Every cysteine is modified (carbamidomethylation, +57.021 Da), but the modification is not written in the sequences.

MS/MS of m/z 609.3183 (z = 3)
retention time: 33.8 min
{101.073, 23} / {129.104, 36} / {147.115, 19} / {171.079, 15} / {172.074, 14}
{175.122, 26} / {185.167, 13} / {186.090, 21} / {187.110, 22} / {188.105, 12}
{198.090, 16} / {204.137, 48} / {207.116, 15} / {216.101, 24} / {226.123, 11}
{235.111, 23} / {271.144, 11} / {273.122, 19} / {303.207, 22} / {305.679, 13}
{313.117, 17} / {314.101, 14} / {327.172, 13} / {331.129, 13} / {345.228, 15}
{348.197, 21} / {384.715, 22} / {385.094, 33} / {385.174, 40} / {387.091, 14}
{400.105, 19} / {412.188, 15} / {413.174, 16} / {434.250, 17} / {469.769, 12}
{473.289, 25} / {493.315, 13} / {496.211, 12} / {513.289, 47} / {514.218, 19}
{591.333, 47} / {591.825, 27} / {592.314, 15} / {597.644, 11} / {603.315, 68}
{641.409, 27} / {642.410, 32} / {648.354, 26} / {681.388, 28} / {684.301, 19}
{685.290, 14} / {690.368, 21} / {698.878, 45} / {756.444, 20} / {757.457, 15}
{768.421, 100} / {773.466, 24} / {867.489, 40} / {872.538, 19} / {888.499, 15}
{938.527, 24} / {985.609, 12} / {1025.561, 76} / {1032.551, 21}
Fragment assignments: y1 at 175.122, y3 at 345.228, y4 at 473.289, y5(2+) at 305.679, y6 at 681.388, y7 at 768.421, y7(2+) at 384.715, y8 at 867.489, y8(2+) at 434.250, y9 at 938.527, y9(2+) at 469.769, y10 at 1025.561, y10(2+) at 513.289, y12(2+) at 591.333, y13(2+) at 648.354, y14(2+) at 698.878, b2 at 216.101, b3 at 331.129, y14-NH3(2+) at 690.368, b2-H2O at 198.090, b3-H2O at 313.117, b3-NH3 at 314.101, b4-H2O at 412.188, b4-NH3 at 413.174, b5-NH3 at 514.218, b7-H2O at 684.301, b7-NH3 at 685.290, a1 at 101.073, a2 at 188.105, precursor-H2O(3+) at 603.315, int. NG at 172.074, int. VS at 187.110, int. NGV at 271.144, int. TNG at 273.122
Matches:
* QSDVTNGVSAVSAHQAVR [0.99]
Modified residues: none; Chemical formula: C74H124N26O28; Precursor mass error: +13.8 ppm; Matched intensity: 59%; Bond coverage: 14 of 17; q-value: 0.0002; Protein match: Cytidylate kinase (cmk, A0AAW9K8D0); Location: 93-110; Precursor neutral mass: 1824.933 Da; Residues whose order the peaks leave open: Q1-S2, G7-V8, A16-V17

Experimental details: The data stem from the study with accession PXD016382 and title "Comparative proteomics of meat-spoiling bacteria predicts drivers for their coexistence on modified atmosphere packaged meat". Recorded for this sample: material: bacterial cells; medium: meat simulation medium; time: exponential growth phase. The proteins were cleaved with trypsin. Mass spectrometer: Q Exactive HF-X. Fragmentation method: HCD.